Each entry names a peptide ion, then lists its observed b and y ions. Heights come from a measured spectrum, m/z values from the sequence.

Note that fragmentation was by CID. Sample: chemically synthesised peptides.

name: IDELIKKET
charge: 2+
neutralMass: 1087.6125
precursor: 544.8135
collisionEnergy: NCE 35
ms2:
  - {mz: 229.118, y: 100, ion: "b2"}
  - {mz: 249.108, y: 20, ion: "y2"}
  - {mz: 356.716, y: 10, ion: "b6^2"}
  - {mz: 358.161, y: 160, ion: "b3"}
  - {mz: 366.237, y: 20, ion: "y6^2"}
  - {mz: 377.203, y: 100, ion: "y3"}
  - {mz: 420.763, y: 20, ion: "b7^2"}
  - {mz: 430.758, y: 380, ion: "y7^2"}
  - {mz: 471.245, y: 629, ion: "b4"}
  - {mz: 485.284, y: 999, ion: "b8^2"}
  - {mz: 488.271, y: 240, ion: "y8^2"}
  - {mz: 505.298, y: 220, ion: "y4"}
  - {mz: 584.329, y: 40, ion: "b5"}
  - {mz: 618.382, y: 140, ion: "y5"}
  - {mz: 712.424, y: 30, ion: "b6"}
  - {mz: 731.466, y: 90, ion: "y6"}
  - {mz: 840.519, y: 100, ion: "b7"}
  - {mz: 860.509, y: 70, ion: "y7"}
  - {mz: 969.562, y: 40, ion: "b8"}
  - {mz: 975.536, y: 30, ion: "y8"}

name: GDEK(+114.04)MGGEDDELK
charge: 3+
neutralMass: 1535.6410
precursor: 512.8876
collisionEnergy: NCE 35
ms2:
  - {mz: 147.113, y: 20, ion: "y1"}
  - {mz: 173.056, y: 180, ion: "b2"}
  - {mz: 195.123, y: 10, ion: "y3^2"}
  - {mz: 260.197, y: 180, ion: "y2"}
  - {mz: 272.622, y: 20, ion: "b4^2"}
  - {mz: 302.098, y: 80, ion: "b3"}
  - {mz: 310.150, y: 20, ion: "y5^2"}
  - {mz: 338.142, y: 110, ion: "b5^2"}
  - {mz: 366.653, y: 120, ion: "b6^2"}
  - {mz: 374.672, y: 140, ion: "y6^2"}
  - {mz: 389.239, y: 50, ion: "y3"}
  - {mz: 395.163, y: 80, ion: "b7^2"}
  - {mz: 403.182, y: 310, ion: "y7^2"}
  - {mz: 431.693, y: 899, ion: "y8^2"}
  - {mz: 459.685, y: 230, ion: "b8^2"}
  - {mz: 497.213, y: 679, ion: "y9^2"}
  - {mz: 504.266, y: 210, ion: "y4"}
  - {mz: 544.236, y: 240, ion: "b4"}
  - {mz: 574.712, y: 30, ion: "b10^2"}
  - {mz: 618.282, y: 490, ion: "y10^2"}
  - {mz: 619.293, y: 999, ion: "y5"}
  - {mz: 639.233, y: 120, ion: "b11^2"}
  - {mz: 675.277, y: 480, ion: "b5"}
  - {mz: 682.804, y: 819, ion: "y11^2"}
  - {mz: 695.775, y: 110, ion: "b12^2"}
  - {mz: 732.298, y: 200, ion: "b6"}
  - {mz: 740.317, y: 20, ion: "y12^2"}
  - {mz: 748.336, y: 170, ion: "y6"}
  - {mz: 789.320, y: 60, ion: "b7"}
  - {mz: 805.357, y: 260, ion: "y7"}
  - {mz: 862.379, y: 410, ion: "y8"}
  - {mz: 918.362, y: 10, ion: "b8"}
  - {mz: 993.419, y: 20, ion: "y9"}

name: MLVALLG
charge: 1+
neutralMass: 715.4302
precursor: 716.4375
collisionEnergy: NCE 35
ms2:
  - {mz: 344.200, y: 10, ion: "b3"}
  - {mz: 373.245, y: 10, ion: "y4"}
  - {mz: 415.237, y: 50, ion: "b4"}
  - {mz: 528.321, y: 310, ion: "b5"}
  - {mz: 641.405, y: 999, ion: "b6"}

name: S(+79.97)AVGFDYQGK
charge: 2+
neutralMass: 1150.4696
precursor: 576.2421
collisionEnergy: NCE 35
ms2:
  - {mz: 204.134, y: 30, ion: "y2"}
  - {mz: 239.043, y: 20, ion: "b2"}
  - {mz: 305.645, y: 20, ion: "y5^2"}
  - {mz: 332.193, y: 10, ion: "y3"}
  - {mz: 338.111, y: 539, ion: "b3"}
  - {mz: 395.133, y: 70, ion: "b4"}
  - {mz: 457.224, y: 40, ion: "y8^2"}
  - {mz: 492.743, y: 20, ion: "y9^2"}
  - {mz: 495.256, y: 80, ion: "y4"}
  - {mz: 542.201, y: 120, ion: "b5"}
  - {mz: 610.283, y: 270, ion: "y5"}
  - {mz: 657.228, y: 30, ion: "b6"}
  - {mz: 757.352, y: 160, ion: "y6"}
  - {mz: 814.373, y: 999, ion: "y7"}
  - {mz: 820.291, y: 20, ion: "b7"}
  - {mz: 913.441, y: 70, ion: "y8"}
  - {mz: 948.350, y: 50, ion: "b8"}

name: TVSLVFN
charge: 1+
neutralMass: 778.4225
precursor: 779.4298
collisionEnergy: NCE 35
ms2:
  - {mz: 280.129, y: 114, ion: "y2"}
  - {mz: 379.198, y: 177, ion: "y3"}
  - {mz: 401.239, y: 202, ion: "b4"}
  - {mz: 492.282, y: 51, ion: "y4"}
  - {mz: 500.308, y: 999, ion: "b5"}
  - {mz: 579.314, y: 379, ion: "y5"}
  - {mz: 647.376, y: 721, ion: "b6"}

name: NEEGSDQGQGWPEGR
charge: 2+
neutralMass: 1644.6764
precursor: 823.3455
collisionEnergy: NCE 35
ms2:
  - {mz: 232.140, y: 30, ion: "y2"}
  - {mz: 244.093, y: 10, ion: "b2"}
  - {mz: 361.183, y: 10, ion: "y3"}
  - {mz: 373.135, y: 30, ion: "b3"}
  - {mz: 458.236, y: 999, ion: "y4"}
  - {mz: 517.189, y: 10, ion: "b5"}
  - {mz: 632.216, y: 50, ion: "b6"}
  - {mz: 644.315, y: 80, ion: "y5"}
  - {mz: 701.337, y: 300, ion: "y6"}
  - {mz: 760.274, y: 40, ion: "b7"}
  - {mz: 766.324, y: 10, ion: "y14^2"}
  - {mz: 829.395, y: 20, ion: "y7"}
  - {mz: 886.417, y: 150, ion: "y8"}
  - {mz: 945.354, y: 90, ion: "b9"}
  - {mz: 1002.376, y: 40, ion: "b10"}
  - {mz: 1014.475, y: 100, ion: "y9"}
  - {mz: 1129.502, y: 70, ion: "y10"}
  - {mz: 1188.455, y: 509, ion: "b11"}
  - {mz: 1216.534, y: 30, ion: "y11"}
  - {mz: 1273.556, y: 110, ion: "y12"}
  - {mz: 1402.598, y: 30, ion: "y13"}
  - {mz: 1414.551, y: 50, ion: "b13"}

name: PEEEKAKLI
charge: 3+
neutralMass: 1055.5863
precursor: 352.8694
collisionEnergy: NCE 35
ms2:
  - {mz: 132.102, y: 88, ion: "y1"}
  - {mz: 222.663, y: 22, ion: "y4^2"}
  - {mz: 227.103, y: 274, ion: "b2"}
  - {mz: 245.186, y: 55, ion: "y2"}
  - {mz: 286.710, y: 88, ion: "y5^2"}
  - {mz: 307.145, y: 22, ion: "b5^2"}
  - {mz: 342.664, y: 999, ion: "b6^2"}
  - {mz: 356.145, y: 22, ion: "b3"}
  - {mz: 373.281, y: 44, ion: "y3"}
  - {mz: 406.711, y: 274, ion: "b7^2"}
  - {mz: 415.753, y: 77, ion: "y7^2"}
  - {mz: 444.318, y: 176, ion: "y4"}
  - {mz: 463.253, y: 274, ion: "b8^2"}
  - {mz: 480.274, y: 209, ion: "y8^2"}
  - {mz: 485.188, y: 110, ion: "b4"}
  - {mz: 572.413, y: 11, ion: "y5"}
  - {mz: 613.283, y: 22, ion: "b5"}

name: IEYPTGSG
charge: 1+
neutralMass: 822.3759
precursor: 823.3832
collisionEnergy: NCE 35
ms2:
  - {mz: 321.140, y: 20, ion: "y4"}
  - {mz: 406.197, y: 20, ion: "b3"}
  - {mz: 418.193, y: 999, ion: "y5"}
  - {mz: 503.250, y: 20, ion: "b4"}
  - {mz: 581.257, y: 709, ion: "y6"}
  - {mz: 604.298, y: 70, ion: "b5"}
  - {mz: 661.319, y: 200, ion: "b6"}
  - {mz: 710.299, y: 10, ion: "y7"}
  - {mz: 748.351, y: 290, ion: "b7"}

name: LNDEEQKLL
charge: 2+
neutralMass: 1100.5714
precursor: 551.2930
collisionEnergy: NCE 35
ms2:
  - {mz: 228.134, y: 60, ion: "b2"}
  - {mz: 245.186, y: 70, ion: "y2"}
  - {mz: 251.173, y: 20, ion: "y4^2"}
  - {mz: 343.161, y: 50, ion: "b3"}
  - {mz: 373.281, y: 80, ion: "y3"}
  - {mz: 429.204, y: 110, ion: "b7^2"}
  - {mz: 437.729, y: 50, ion: "y7^2"}
  - {mz: 472.204, y: 999, ion: "b4"}
  - {mz: 485.746, y: 430, ion: "b8^2"}
  - {mz: 494.751, y: 50, ion: "y8^2"}
  - {mz: 501.340, y: 80, ion: "y4"}
  - {mz: 601.246, y: 50, ion: "b5"}
  - {mz: 630.382, y: 60, ion: "y5"}
  - {mz: 729.305, y: 80, ion: "b6"}
  - {mz: 759.425, y: 60, ion: "y6"}
  - {mz: 857.400, y: 290, ion: "b7"}
  - {mz: 874.452, y: 180, ion: "y7"}
  - {mz: 970.484, y: 200, ion: "b8"}
  - {mz: 988.495, y: 40, ion: "y8"}